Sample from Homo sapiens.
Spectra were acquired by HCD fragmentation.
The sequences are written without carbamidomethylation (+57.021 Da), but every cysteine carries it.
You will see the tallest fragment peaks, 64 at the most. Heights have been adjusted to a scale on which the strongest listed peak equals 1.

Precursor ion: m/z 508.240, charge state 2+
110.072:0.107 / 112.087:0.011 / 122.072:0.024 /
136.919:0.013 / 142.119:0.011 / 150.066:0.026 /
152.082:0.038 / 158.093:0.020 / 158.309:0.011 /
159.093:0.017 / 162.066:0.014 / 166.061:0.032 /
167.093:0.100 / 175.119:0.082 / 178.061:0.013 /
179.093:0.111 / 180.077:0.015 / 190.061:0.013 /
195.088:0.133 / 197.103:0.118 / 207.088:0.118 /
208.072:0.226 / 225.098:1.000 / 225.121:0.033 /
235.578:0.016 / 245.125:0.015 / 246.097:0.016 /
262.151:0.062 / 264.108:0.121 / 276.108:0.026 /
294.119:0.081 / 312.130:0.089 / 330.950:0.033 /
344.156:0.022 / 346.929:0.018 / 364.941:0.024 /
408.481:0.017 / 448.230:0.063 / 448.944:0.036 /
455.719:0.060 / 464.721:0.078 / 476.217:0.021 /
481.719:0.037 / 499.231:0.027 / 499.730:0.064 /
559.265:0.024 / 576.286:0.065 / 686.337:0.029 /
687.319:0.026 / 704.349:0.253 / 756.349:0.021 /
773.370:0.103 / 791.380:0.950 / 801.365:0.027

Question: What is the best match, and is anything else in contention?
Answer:
#1 SHSQQWSR (99%)

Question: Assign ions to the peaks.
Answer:
175.119: y1 +R
262.151: y2 +S
448.230: y3 +W
576.286: y4 +Q
704.349: y5 +Q
791.380: y6 +S
464.721: y7^2+ +H
225.098: b2 +SH
312.130: b3 +S
158.093: y1-17
245.125: y2-17
559.265: y4-17
686.337: y5-18
687.319: y5-17
773.370: y6-18
455.719: y7-18^2+
207.088: b2-18
294.119: b3-18
197.103: a2
499.231: prec-18^2+
499.730: prec-17^2+
344.156: int(SQQ)
110.072: immonium H
112.087: immonium R-17
159.093: immonium W

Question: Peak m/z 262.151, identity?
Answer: Ion: y2. m/z: 262.151. Corresponds to the last 2 residues (SR), charge 1+.

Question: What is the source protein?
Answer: Apoptosis facilitator Bcl-2-like protein 14 (BCL2L14, Q9BZR8), residues 125 to 132.

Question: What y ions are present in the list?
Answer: y1, y2, y3, y4, y5, y6 and y7.

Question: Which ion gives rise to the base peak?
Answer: The signal at m/z 225.098 is annotated b2: the first 2 residues (SH), charge 1+.